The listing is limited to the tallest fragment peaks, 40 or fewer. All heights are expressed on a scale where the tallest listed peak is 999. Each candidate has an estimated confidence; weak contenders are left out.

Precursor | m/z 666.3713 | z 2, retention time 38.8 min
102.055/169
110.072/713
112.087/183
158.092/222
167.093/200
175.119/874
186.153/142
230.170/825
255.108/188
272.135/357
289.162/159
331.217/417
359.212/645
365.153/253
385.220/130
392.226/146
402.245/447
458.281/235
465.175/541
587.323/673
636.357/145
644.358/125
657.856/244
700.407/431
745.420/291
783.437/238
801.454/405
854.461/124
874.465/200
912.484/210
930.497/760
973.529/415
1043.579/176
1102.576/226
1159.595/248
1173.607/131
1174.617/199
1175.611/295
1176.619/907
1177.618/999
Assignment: [TMT6plex]-EVELTEINR
Confidence: 99%
Elemental formula: C54[13C]4H99N14[15N]O20; Theoretical neutral mass: 1330.7295 Da; Mass error: -1.1 ppm; Bonds covered: 8 of 8; Precursor neutral mass: 1330.728 Da; Order not shown by the fragments: none
Fragment assignments: 175.119 -> y1, 289.162 -> y2, 402.245 -> y3, 745.420 -> y6, 874.465 -> y7, 973.529 -> y8, 359.212 -> b1, 458.281 -> b2, 587.323 -> b3, 700.407 -> b4, 801.454 -> b5, 930.497 -> b6, 1043.579 -> b7, 158.092 -> y1-NH3, 272.135 -> y2-NH3, 385.220 -> y3-NH3, 783.437 -> b5-H2O, 912.484 -> b6-H2O, 331.217 -> a1, 657.856 -> precursor-NH3++, 102.055 -> imm E, 112.087 -> imm R-NH3, 230.170 -> whole tag

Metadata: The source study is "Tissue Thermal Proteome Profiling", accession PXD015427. The biological material was derived from Rattus norvegicus. Protease: trypsin. Run on Q Exactive, fragmented with HCD.